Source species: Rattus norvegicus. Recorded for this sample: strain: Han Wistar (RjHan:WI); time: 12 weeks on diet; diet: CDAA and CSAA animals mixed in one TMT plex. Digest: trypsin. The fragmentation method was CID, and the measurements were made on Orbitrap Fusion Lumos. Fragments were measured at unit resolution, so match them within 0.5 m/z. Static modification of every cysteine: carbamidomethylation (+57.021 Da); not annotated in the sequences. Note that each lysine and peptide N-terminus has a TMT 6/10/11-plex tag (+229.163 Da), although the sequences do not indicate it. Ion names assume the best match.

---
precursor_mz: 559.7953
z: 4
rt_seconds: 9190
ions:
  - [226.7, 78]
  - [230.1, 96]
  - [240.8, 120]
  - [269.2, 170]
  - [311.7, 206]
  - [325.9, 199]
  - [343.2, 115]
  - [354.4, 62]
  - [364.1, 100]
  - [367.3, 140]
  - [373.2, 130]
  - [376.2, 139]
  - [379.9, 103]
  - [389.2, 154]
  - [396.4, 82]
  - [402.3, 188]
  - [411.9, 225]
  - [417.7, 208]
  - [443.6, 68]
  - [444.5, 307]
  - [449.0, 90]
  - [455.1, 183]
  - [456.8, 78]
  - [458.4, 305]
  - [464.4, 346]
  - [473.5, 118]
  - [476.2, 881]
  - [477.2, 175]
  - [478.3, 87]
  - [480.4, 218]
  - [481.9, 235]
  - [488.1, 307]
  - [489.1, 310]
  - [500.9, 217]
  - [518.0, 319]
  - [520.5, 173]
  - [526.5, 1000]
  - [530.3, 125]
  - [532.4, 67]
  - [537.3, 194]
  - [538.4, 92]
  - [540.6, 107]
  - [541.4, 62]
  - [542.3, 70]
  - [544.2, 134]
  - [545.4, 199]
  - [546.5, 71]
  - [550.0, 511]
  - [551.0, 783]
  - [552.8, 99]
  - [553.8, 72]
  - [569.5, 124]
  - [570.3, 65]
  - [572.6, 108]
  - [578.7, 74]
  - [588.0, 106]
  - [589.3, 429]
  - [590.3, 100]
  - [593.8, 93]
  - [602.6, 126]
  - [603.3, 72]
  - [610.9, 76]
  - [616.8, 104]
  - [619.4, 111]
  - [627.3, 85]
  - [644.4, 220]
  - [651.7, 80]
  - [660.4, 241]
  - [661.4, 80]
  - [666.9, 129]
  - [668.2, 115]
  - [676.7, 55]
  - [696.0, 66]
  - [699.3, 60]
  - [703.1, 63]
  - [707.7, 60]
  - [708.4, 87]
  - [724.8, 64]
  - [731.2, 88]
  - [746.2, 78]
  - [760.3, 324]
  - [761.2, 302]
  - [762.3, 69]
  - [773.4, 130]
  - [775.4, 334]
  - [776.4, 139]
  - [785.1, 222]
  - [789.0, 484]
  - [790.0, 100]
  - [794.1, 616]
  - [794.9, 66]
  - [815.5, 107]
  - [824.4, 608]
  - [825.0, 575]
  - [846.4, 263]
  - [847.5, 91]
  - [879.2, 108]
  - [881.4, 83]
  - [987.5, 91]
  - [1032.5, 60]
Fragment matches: 389.2 (y3), 476.2 (y4), 589.3 (y5), 660.4 (y6), 775.4 (y7), 846.4 (y8), 1032.5 (y9), 794.1 (y15^2), 343.2 (b1), 240.8 (b2^2), 537.3 (b3), 269.2 (b3^2), 325.9 (b4^2), 354.4 (b5^2), 411.9 (b6^2), 696.0 (b11^2), 464.4 (b11^3), 488.1 (b12^3), 789.0 (b13^2), 526.5 (b13^3), 824.4 (b14^2), 550.0 (b14^3), 881.4 (b15^2), 815.5 (b14-H2O^2), 477.2 (y4 M+1), 538.4 (b3 M+1), 590.3 (y5 M+1), 661.4 (y6 M+1), 776.4 (y7 M+1), 847.5 (y8 M+1)
Peptide candidates:
1. LHGLGDTGHSWADALSTIR, probability 99%
Monoisotopic mass: 2235.1599 Da | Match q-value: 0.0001 | Protein's organism: Rattus norvegicus | Precursor neutral mass: 2235.152 Da | Specificity: one end was not made by the enzyme | Residues the ladder does not order: T7-S10, T17-R19